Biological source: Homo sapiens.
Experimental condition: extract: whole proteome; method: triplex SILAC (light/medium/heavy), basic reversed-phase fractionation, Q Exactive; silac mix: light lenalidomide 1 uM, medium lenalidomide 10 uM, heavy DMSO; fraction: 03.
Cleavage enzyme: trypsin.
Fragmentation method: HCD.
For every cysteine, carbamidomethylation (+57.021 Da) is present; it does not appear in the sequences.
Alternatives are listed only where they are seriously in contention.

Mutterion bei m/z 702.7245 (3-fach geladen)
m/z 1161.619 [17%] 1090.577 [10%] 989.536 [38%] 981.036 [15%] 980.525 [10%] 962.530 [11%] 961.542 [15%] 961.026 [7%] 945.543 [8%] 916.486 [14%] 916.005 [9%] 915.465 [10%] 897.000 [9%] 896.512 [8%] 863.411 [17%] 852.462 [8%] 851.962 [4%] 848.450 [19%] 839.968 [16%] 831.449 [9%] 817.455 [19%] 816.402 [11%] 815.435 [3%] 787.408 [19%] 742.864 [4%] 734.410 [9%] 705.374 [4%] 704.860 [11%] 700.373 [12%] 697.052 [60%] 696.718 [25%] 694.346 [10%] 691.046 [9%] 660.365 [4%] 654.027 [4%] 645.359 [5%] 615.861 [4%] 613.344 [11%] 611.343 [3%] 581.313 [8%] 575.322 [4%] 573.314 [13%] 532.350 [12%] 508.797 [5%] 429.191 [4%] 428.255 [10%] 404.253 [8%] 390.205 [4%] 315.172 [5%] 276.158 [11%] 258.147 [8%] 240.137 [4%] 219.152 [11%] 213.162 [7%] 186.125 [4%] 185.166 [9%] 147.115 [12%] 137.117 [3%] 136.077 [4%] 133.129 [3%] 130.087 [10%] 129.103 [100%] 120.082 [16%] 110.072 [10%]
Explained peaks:
147.115,y1
276.158,y2
404.253,y3
532.350,y4
734.410,y6
848.450,y7
961.542,y8
1090.577,y9
1161.619,y10
581.313,y10++
645.359,y11++
839.968,y14++
896.512,y15++
961.026,y16++
989.536,y17++
186.125,b2
315.172,b3
428.255,b4
575.322,b5
817.455,b7
945.543,b8
508.797,b9++
573.314,b10++
851.962,b15++
916.005,b16++
980.525,b17++
129.103,y1-H2O
130.087,y1-NH3
258.147,y2-H2O
831.449,y14-NH3++
981.036,y17-NH3++
696.718,precursor-H2O+++
697.052,precursor-NH3+++
390.205,int EIF
120.082,immonium F
852.462,b15++ isotope
Sequence: KGEIFELKAELNSDKKEK
Posterior probability: 99%
PTMs: none
Theoretical neutral mass: 2105.1368 Da
Precursor mass error: +7.0 ppm
Cleavages seen: 15 of 17
Species: Homo sapiens
Order not shown by the fragments: E6-L7, S13-D14